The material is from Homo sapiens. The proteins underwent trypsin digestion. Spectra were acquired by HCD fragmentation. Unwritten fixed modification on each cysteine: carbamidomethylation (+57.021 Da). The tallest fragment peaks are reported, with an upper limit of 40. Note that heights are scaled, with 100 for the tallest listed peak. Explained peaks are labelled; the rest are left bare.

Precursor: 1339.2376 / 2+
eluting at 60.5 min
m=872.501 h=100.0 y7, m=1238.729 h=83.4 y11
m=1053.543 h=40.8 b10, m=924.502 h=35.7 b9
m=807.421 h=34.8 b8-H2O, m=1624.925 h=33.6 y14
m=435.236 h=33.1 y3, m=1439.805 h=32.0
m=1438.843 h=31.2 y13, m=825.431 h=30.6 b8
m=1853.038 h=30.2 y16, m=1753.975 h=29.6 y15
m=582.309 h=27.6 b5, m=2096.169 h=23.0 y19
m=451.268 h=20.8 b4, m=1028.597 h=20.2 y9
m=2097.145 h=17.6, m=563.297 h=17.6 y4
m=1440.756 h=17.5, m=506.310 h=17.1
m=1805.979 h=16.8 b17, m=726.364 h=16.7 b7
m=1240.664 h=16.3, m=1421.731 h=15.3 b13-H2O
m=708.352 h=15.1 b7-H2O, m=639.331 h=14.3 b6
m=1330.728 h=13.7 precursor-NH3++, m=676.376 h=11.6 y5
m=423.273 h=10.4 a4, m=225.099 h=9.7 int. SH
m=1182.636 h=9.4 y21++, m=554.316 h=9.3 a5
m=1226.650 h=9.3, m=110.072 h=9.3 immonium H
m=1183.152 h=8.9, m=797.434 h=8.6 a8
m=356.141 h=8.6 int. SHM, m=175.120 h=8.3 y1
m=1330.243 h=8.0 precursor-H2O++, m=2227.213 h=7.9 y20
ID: LISHMGSVVEWVTPLGVPVIQPYR (confident)
Modified residues: none; Elemental formula: C125H197N31O32S; Error: +5.4 ppm; Bond coverage: 16 of 23; Protein: DNA-directed RNA polymerase, mitochondrial (POLRMT, O00411); Position in protein: 1060-1083; Species: Homo sapiens; Precursor neutral mass: 2676.461 Da; Order not shown by the fragments: L1-S3, V12-T13, P14-L15, G16-V17, P18-V19, P22-Y23